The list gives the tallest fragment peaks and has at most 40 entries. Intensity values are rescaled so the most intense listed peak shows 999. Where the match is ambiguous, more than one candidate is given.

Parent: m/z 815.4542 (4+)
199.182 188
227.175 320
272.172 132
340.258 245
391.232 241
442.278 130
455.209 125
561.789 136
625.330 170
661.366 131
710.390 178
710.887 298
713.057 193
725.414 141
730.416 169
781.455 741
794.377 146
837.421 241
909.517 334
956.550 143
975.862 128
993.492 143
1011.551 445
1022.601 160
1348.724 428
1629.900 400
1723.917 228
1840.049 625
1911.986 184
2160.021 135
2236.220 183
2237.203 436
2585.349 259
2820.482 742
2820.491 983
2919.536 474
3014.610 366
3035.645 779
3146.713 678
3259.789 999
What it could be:
1. LILVTDRHDADVAPLVAHAQTIGAPELAVPR: highly likely
Calculated monoisotopic mass: 3257.7884 Da
Error: -0.2 ppm
Intensity explained: 54%
Bonds covered: 12 of 30
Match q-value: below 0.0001
From protein: Acyl-acyl carrier protein synthetase (CCNA_01807, A0A0H3C7G6)
Protein positions: 455-485
Assignments:
a2: 199.182
b2: 227.175
y2: 272.172
b3: 340.258
y7 2+: 391.232
y4: 442.278
b11 2+: 625.330
b13 2+: 710.390
b13 2+ M+1: 710.887
y7: 781.455
y9: 909.517
y29 3+: 1011.551
y10: 1022.601
b12: 1348.724
b15: 1629.900
y18: 1840.049
b21: 2237.203
y27: 2820.482
y28: 2919.536
y29-H2O: 3014.610

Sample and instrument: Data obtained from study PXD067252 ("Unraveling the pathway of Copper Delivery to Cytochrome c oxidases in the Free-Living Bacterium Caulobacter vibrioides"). Source species: Caulobacter vibrioides NA1000. Peptides were produced with trypsin as the protease. The data come from timsTOF Pro.